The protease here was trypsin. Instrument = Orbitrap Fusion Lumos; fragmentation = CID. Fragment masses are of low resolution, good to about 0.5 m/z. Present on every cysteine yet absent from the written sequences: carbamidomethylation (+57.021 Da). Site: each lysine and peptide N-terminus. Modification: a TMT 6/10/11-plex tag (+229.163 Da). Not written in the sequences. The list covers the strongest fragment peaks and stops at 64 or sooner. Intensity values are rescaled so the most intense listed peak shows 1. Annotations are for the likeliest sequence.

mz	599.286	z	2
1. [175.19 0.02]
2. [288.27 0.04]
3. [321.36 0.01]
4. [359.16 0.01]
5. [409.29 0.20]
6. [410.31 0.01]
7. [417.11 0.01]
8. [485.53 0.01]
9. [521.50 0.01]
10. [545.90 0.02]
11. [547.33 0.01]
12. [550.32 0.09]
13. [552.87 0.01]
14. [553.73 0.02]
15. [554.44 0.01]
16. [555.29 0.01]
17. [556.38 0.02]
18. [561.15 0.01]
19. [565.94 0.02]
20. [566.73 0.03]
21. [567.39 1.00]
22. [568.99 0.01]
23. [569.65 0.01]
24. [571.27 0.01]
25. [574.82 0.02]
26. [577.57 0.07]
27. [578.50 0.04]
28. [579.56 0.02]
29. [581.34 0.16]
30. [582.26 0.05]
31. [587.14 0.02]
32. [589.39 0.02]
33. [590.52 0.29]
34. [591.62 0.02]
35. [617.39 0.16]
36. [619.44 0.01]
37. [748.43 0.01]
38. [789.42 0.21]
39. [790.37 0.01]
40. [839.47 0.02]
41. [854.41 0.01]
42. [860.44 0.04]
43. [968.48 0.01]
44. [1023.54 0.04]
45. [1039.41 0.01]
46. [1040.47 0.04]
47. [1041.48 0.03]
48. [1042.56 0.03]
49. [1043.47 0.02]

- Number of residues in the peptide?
  9 residues in total.

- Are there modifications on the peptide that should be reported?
  Nope.

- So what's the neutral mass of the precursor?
  1196.557 Da. Working: subtract the proton mass 1.00728 from the m/z, then multiply by 2.

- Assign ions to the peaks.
  590.52 prec-H2O++; 789.42 b6; 409.29 y3; 581.34 y5; 617.39 b4; 582.26 y5 isotope; 1023.54 b8; 860.44 b7; 175.19 y1; 410.31 y3 isotope; 790.37 b6 isotope

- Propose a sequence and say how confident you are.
  NTGDGDAYR
Confidence: 0.95

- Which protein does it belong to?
  Neutral alpha-glucosidase C (GANC, Q8TET4), residues 239 to 247.

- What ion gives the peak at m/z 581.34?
  The peak at m/z 581.34 comes from y5, that is, the last 5 residues (GDAYR), charge 1+.

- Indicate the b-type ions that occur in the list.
  b4, b6, b7 and b8.

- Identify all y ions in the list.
  y1, y3 and y5.